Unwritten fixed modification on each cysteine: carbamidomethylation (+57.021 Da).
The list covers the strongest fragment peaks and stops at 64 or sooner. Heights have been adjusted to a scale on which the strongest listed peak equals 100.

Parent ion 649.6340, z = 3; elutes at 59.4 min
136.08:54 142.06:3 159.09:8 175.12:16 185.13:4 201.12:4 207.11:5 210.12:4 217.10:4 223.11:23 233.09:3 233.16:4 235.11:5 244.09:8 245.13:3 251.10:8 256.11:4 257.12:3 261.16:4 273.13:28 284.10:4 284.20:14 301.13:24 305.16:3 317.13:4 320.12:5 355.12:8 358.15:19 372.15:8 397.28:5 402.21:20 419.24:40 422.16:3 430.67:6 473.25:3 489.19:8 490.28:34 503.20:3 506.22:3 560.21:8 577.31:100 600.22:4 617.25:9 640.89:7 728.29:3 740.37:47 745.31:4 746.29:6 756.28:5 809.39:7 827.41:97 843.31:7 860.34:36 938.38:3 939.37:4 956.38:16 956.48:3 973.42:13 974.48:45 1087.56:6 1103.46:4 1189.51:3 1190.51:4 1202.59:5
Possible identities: {"NWGMQQDLFSYSAPFR": "99%"}
Mods: none; Share of listed intensity explained: 87%; Backbone bonds with an ion: 13 of 15; Protein: Phycobiliprotein ApcE (apcE, Q55544); Position in protein: 410-425; Organism: Synechocystis sp.; Precursor neutral mass: 1945.880 Da
Ions assigned: y1 +R 175.12, y3 +PF 419.24, y3(2+) 210.12, y4 +A 490.28, y5 +S 577.31, y6 +Y 740.37, y7 +S 827.41, y8 +F 974.48, y9 +L 1087.56, y10 +D 1202.59, b2 +NW 301.13, b3 +G 358.15, b4 +M 489.19, b5 +Q 617.25, b6 +Q 745.31, b7 +D 860.34, b8 +L 973.42, y2-NH3 305.16, y3-NH3 402.21, y4-NH3 473.25, y7-H2O 809.39, b2-NH3 284.10, b5-NH3 600.22, b6-NH3 728.29, b7-NH3 843.31, b9-NH3 1103.46, b10-H2O 1189.51, a2 273.13, int(FS-CO) 207.11, int(FS-H2O) 217.10, int(SY-CO) 223.11, int(SY-H2O) 233.09, int(LF-CO) 233.16, int(FS) 235.11, int(QD) 244.09, int(PF) 245.13, int(SY) 251.10, int(QQ) 257.12, int(LF) 261.16, int(GMQ) 317.13, int(QQD) 372.15, int(MQQD) 503.20, immonium Y 136.08, immonium W 159.09, b10-H2O isotope 1190.51

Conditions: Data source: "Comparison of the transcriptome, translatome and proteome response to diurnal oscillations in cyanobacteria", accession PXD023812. Sample origin: Synechocystis sp. PCC 6803 substr. GT-I. Recorded for this sample: strain: PCC 6803 substrain GT-I; material: cells; medium: BG-11; setting: turbidostat photobioreactor, artificial day-night light regime, 7% CO2. Peptides were produced with trypsin as the protease. MS instrument: Q Exactive HF | fragmentation: HCD.